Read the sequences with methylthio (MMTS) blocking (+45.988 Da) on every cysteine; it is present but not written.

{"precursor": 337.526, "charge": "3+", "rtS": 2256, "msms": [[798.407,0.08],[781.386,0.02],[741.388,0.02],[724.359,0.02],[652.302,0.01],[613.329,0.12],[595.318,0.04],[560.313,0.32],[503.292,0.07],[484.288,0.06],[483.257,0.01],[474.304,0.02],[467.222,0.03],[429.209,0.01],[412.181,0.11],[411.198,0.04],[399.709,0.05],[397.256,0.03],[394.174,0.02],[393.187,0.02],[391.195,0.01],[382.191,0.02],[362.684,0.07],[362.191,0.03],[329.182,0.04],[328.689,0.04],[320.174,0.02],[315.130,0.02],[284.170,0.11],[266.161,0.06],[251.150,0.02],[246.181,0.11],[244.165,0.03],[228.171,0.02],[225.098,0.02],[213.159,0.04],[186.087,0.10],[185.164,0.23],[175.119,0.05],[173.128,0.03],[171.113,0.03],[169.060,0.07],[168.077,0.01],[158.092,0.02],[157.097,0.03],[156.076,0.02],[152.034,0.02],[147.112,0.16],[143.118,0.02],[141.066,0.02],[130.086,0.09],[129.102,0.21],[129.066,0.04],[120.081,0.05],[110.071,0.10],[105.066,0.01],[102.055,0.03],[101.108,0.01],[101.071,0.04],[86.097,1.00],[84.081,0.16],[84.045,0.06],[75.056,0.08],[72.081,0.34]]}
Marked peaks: 72.081 is imm(V), 84.045 is imm(E-H2O), 84.081 is imm(K-NH3), 86.097 is imm(L/I), 101.071 is imm(Q), 101.108 is imm(K), 102.055 is imm(E), 110.071 is imm(H), 129.102 is y_1-H2O+, 130.086 is y_1-NH3+, 147.112 is y_1+, 157.097 is int VG, 158.092 is int GQ-CO, 185.164 is a_2+, 186.087 is int GQ, 213.159 is b_2+, 251.150 is int IH, 266.161 is y_2-H2O+, 284.170 is y_2+, 315.130 is int GQE, 362.191 is y_6-H2O++, 362.684 is y_6-NH3++, 391.195 is y_7-NH3++, 397.256 is y_3+, 399.709 is y_7++, 467.222 is int ESIH, 484.288 is y_4+, 595.318 is y_5-H2O+, 613.329 is y_5+, 724.359 is y_6-NH3+, 741.388 is y_6+, 781.386 is y_7-NH3+, 798.407 is y_7+
Assignment: LVGQESIHK
Conf.: 99%
Mods: none
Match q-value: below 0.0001
Protein's organism: Saccharomyces cerevisiae
Measured neutral mass: 1009.556 Da

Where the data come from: The sample under study is from Saccharomyces cerevisiae. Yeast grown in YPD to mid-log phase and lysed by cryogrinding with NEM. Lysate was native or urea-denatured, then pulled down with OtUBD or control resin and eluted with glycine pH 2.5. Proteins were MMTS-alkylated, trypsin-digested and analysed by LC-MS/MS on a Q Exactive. Conditions of this sample: material: whole cell lysate, affinity pulldown eluate; medium: YPD; time: mid-exponential phase. The sample was digested using trypsin. Data were collected on Q Exactive.